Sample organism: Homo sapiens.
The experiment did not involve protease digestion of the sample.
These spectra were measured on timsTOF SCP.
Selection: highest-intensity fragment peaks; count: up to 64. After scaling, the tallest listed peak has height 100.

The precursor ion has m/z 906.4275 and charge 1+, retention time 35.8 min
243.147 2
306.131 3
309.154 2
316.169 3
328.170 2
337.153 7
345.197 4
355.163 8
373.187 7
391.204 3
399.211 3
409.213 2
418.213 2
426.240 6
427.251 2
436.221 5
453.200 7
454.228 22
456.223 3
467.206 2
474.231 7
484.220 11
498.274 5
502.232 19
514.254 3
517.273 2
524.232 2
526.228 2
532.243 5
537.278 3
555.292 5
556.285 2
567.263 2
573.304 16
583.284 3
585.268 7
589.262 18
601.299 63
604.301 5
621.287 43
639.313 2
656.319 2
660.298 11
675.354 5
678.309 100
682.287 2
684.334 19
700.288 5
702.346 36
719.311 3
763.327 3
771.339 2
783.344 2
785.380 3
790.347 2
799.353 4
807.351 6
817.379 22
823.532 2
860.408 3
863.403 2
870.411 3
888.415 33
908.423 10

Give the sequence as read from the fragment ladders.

Taking the precursor at m/z 906.4275 with its charge of 1+, we get a neutral mass of 905.420 Da.

We read the y series from the C-terminus, starting from water plus a proton (19.018):
y(n) 306.131: +287.113 = a mass that would fit T + W
y(n) 453.200: +147.069 = F
y(n) 524.232: +71.032 = A
y(n) 621.287: +97.055 = P
y(n) 678.309: +57.022 = G
y(n) 807.351: +129.042 = E
The whole peptide (MH+) lies 99.08 above the last y ion, matching V

The b ions, taken from the N-terminus, build up from a proton (1.007):
b(n) 454.228: +453.221 = residues not identified by this step
b(n) 601.299: +147.071 = F
b(n) 702.346: +101.047 = T
b(n) 817.379: +115.033 = D
From the final b ion to the full peptide (MH+, water subtracted): 71.04 = A

Match: VEGPAFTDA, calculated mass 905.413 Da.

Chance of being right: 0.99
Peak annotations: 678.309 [y7]; 601.299 [b6]; 621.287 [y6]; 702.346 [b7]; 888.415 [parent-H2O]; 817.379 [b8]; 454.228 [b5]; 684.334 [b7-H2O]; 573.304 [a6]; 660.298 [y7-H2O]; 355.163 [internal-EGPA]; 453.200 [y4]; 373.187 [internal-GPAF]; 426.240 [a5]; 807.351 [y8]; 532.243 [internal-PAFTD]; 436.221 [b5-H2O]; 799.353 [b8-H2O]; 306.131 [y3]; 583.284 [b6-H2O]; 316.169 [internal-PAF]; 524.232 [y5]; 427.251 [a5 isotope]